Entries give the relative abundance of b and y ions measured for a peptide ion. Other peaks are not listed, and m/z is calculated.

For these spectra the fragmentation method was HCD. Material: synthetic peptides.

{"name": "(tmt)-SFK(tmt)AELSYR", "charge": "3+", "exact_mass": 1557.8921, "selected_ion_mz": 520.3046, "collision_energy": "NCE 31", "mz_array": [175.1190, 317.2022, 338.1823, 411.2679, 425.2143, 446.7865, 464.2707, 511.3078, 538.2984, 548.3217, 567.8498, 611.3658, 621.8558, 667.3409, 692.8975, 738.3781], "intensity_array": [46, 5, 6, 6, 5, 7, 3, 86, 26, 5, 49, 100, 16, 5, 53, 12], "annotation": ["y1", "b1", "y2", "b3++", "y3", "b4++", "b2", "b5++", "y4", "y7++", "b6++", "b7++", "y8++", "y5", "b8++", "y6"]}

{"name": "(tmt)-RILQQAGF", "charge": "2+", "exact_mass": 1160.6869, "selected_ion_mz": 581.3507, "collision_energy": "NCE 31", "mz_array": [166.0863, 223.1077, 294.1448, 370.7527, 386.2713, 422.2034, 434.7820, 470.3005, 498.8112, 612.4395, 740.4980, 868.5566, 939.5937, 996.6152], "intensity_array": [44, 41, 9, 25, 14, 4, 100, 61, 72, 18, 26, 25, 17, 12], "annotation": ["y1", "y2", "y3", "b4++", "b1", "y4", "b5++", "b6++", "b7++", "b3", "b4", "b5", "b6", "b7"]}

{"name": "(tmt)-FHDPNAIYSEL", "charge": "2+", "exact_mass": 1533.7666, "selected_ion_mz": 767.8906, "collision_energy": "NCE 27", "mz_array": [261.1445, 348.1765, 420.7137, 456.2323, 511.2399, 512.7743, 514.2975, 594.3060, 624.3239, 629.3245, 637.8220, 702.3433, 840.4202, 906.4567, 911.4573, 1024.5414, 1187.6046, 1274.6367], "intensity_array": [5, 6, 13, 100, 12, 74, 4, 34, 3, 31, 15, 21, 3, 2, 13, 30, 7, 2], "annotation": ["y2", "y3", "b5++", "b6++", "y4", "b7++", "b2", "b8++", "y5", "b3", "b9++", "b10++", "b5", "y8", "b6", "b7", "b8", "b9"]}

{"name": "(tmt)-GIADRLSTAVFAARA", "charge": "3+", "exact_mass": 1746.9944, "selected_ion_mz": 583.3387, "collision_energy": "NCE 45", "mz_array": [287.1917, 317.1932, 371.7241, 388.2303, 400.2757, 471.3128, 522.3060, 535.2987, 557.8245, 581.8382, 586.3398, 607.3588, 634.3671, 680.8929, 705.4042, 716.4115, 751.9301, 806.4519, 893.4839, 1006.5680], "intensity_array": [37, 21, 31, 21, 60, 63, 15, 48, 87, 26, 100, 78, 52, 51, 41, 25, 30, 31, 51, 25], "annotation": ["b1", "y3", "b5++", "y4", "b2", "b3", "b8++", "y5", "b9++", "y11++", "b4", "b10++", "y6", "b11++", "y7", "b12++", "b13++", "y8", "y9", "y10"]}

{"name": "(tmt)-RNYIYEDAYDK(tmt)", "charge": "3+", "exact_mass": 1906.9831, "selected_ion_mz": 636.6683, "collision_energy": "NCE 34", "mz_array": [193.6393, 250.6608, 327.6866, 332.1924, 376.2757, 386.2713, 388.7345, 470.2661, 491.3027, 534.7874, 592.3009, 627.8195, 654.3660, 663.3776, 709.3511, 725.4031, 766.8646, 840.4301, 939.5250, 969.4727, 1068.5675, 1132.5360, 1183.5945, 1254.6316], "intensity_array": [2, 8, 3, 12, 42, 2, 13, 12, 37, 21, 100, 22, 27, 4, 5, 26, 12, 14, 2, 5, 2, 3, 5, 1], "annotation": ["b1++", "b2++", "y3++", "b3++", "y1", "b1", "b4++", "b5++", "y2", "b6++", "b7++", "b8++", "y3", "b3", "b9++", "y4", "b10++", "y5", "b5", "y6", "b6", "y7", "b7", "b8"]}

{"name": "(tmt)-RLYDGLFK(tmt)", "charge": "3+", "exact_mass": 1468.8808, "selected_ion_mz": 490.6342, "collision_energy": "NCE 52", "mz_array": [193.6393, 250.1813, 331.7130, 376.2757, 386.2713, 389.2265, 417.7372, 474.2792, 499.3554, 523.3442, 636.4282, 662.4187, 693.4497, 777.4457, 834.4671], "intensity_array": [88, 8, 11, 100, 40, 76, 24, 3, 9, 53, 2, 10, 7, 32, 15], "annotation": ["b1++", "b2++", "b3++", "y1", "b1", "b4++", "b5++", "b6++", "b2", "y2", "y3", "b3", "y4", "b4", "b5"]}

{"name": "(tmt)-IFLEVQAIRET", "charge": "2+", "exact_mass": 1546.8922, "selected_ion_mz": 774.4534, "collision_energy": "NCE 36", "mz_array": [249.1081, 343.2543, 405.2092, 490.3227, 518.2933, 589.3304, 603.4067, 650.4030, 714.9243, 717.3890, 732.4493, 816.4574, 831.5178, 945.5000, 959.5764, 1030.6134, 1058.5841, 1205.6525], "intensity_array": [1, 62, 10, 39, 5, 10, 27, 29, 17, 12, 89, 38, 45, 26, 32, 37, 38, 100], "annotation": ["y2", "b1", "y3", "b2", "y4", "y5", "b3", "b9++", "b10++", "y6", "b4", "y7", "b5", "y8", "b6", "b7", "y9", "y10"]}

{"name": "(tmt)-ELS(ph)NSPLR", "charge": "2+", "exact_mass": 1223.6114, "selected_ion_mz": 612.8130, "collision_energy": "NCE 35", "mz_array": [175.1190, 288.2030, 359.2128, 385.2558, 472.2969, 586.3307, 840.3702, 1050.5070], "intensity_array": [100, 3, 43, 45, 34, 42, 6, 4], "annotation": ["y1", "y2", "b1", "y3", "b2", "y5", "b5", "b7"]}

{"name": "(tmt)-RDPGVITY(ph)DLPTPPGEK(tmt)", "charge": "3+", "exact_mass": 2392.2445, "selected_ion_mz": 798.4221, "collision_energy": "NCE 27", "mz_array": [330.1999, 376.2757, 377.7241, 378.7263, 434.2661, 477.7765, 484.7899, 501.2982, 505.3183, 534.3185, 562.3398, 606.3048, 659.3926, 663.8182, 720.3603, 756.4453, 768.8867, 819.4105, 820.4127, 857.4930, 867.9369, 946.9841, 954.5458, 1067.6299, 1326.6293, 1439.7133, 1526.7341, 1637.8137], "intensity_array": [5, 13, 4, 100, 9, 15, 4, 14, 2, 4, 3, 4, 14, 59, 83, 52, 10, 27, 6, 7, 3, 7, 36, 6, 2, 14, 2, 4], "annotation": ["y4++", "y1", "b5++", "y5++", "b6++", "y7++", "b7++", "b2", "y2", "y8++", "y3", "b8++", "y4", "b9++", "b10++", "y5", "b11++", "b12++", "y12++", "y6", "b13++", "y15++", "y7", "y8", "b9", "b10", "y11", "b12"]}

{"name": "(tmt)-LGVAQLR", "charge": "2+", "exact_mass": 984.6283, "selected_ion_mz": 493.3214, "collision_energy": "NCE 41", "mz_array": [175.1190, 244.1530, 288.2030, 343.2543, 400.2757, 416.2616, 487.2987, 499.3441, 570.3813, 586.3671, 643.3886, 698.4398], "intensity_array": [100, 1, 11, 22, 42, 5, 13, 100, 86, 6, 47, 61], "annotation": ["y1", "y4++", "y2", "b1", "b2", "y3", "y4", "b3", "b4", "y5", "y6", "b5"]}

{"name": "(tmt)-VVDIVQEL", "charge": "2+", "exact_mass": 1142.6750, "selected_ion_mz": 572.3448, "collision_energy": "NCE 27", "mz_array": [132.1019, 261.1445, 389.2031, 543.3340, 656.4180, 755.4865, 883.5450, 1012.5876], "intensity_array": [12, 10, 11, 19, 87, 100, 54, 6], "annotation": ["y1", "y2", "y3", "b3", "b4", "b5", "b6", "b7"]}

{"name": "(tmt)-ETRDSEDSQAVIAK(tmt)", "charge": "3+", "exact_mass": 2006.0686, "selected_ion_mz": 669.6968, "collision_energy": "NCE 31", "mz_array": [366.1979, 376.2757, 447.3128, 531.7487, 560.3969, 575.2647, 639.2940, 659.4653, 674.8126, 724.3467, 730.5024, 780.8888, 816.4073, 945.5930], "intensity_array": [17, 33, 67, 100, 67, 8, 42, 25, 67, 75, 17, 25, 8, 42], "annotation": ["b4++", "y1", "y2", "b7++", "y3", "b8++", "b9++", "y4", "b10++", "b11++", "y5", "b12++", "b13++", "y7"]}

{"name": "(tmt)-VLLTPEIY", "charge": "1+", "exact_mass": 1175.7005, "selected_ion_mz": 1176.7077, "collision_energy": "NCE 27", "mz_array": [295.1652, 329.2386, 442.3227, 521.2606, 555.4067, 622.3083, 656.4544, 848.4764, 882.5498, 995.6339], "intensity_array": [1, 9, 19, 6, 36, 2, 100, 2, 14, 22], "annotation": ["y2", "b1", "b2", "y4", "b3", "y5", "b4", "y7", "b6", "b7"]}

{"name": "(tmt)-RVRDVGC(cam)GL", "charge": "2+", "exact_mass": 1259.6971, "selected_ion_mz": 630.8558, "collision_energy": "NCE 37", "mz_array": [132.1019, 189.1234, 349.1540, 378.7375, 386.2713, 406.1755, 428.2717, 456.7825, 485.3397, 505.2439, 565.3085, 620.2708, 641.4409, 756.4678, 776.3719, 875.4404], "intensity_array": [5, 12, 13, 100, 18, 6, 9, 9, 3, 12, 20, 4, 8, 14, 5, 17], "annotation": ["y1", "y2", "y3", "b4++", "b1", "y4", "b5++", "b6++", "b2", "y5", "b8++", "y6", "b3", "b4", "y7", "y8"]}